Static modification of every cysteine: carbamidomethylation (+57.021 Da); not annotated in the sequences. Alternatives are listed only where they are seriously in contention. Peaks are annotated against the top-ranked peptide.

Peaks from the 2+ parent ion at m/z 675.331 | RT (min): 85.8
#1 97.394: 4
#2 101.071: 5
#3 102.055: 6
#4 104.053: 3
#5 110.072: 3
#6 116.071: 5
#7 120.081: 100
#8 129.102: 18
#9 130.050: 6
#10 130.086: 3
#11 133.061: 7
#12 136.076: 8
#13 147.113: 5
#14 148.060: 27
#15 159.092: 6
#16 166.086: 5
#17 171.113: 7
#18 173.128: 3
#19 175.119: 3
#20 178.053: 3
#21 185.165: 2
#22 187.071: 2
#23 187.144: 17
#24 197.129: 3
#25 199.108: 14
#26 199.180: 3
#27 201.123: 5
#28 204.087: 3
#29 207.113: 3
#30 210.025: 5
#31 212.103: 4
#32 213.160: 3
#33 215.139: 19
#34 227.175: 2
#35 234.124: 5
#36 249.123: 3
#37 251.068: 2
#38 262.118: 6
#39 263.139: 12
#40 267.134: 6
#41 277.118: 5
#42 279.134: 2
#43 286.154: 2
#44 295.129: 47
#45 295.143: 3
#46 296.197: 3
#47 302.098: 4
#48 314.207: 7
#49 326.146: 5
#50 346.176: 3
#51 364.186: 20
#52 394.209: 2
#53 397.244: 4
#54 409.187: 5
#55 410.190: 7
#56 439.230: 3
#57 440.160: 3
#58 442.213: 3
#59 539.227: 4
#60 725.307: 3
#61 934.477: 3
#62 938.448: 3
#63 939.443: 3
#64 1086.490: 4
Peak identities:
- F immonium, 120.081
- y2, 295.129
- y1, 148.060
- b2, 215.139
- a2, 187.144
- b3, 314.207
- y1-H2O, 130.050
- E immonium, 102.055
- W immonium, 159.092
- y2-H2O, 277.118
- M immonium, 104.053
- b2-H2O, 197.129
- IV internal, 213.160
- b3-H2O, 296.197
- b9-NH3, 939.443
- b9-H2O, 938.448
- IV-CO internal, 185.165
- VW internal, 286.154
Match: TIVWNGPMGVFE [tentative, 60%]
Measured neutral mass: 1348.647 Da

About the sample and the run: Organism of origin: Porites lobata. Experimental condition: material: coral fragment; extract: host S9 post-mitochondrial protein fraction, tryptic digest. enzyme=trypsin. Run on Q Exactive, fragmented with HCD.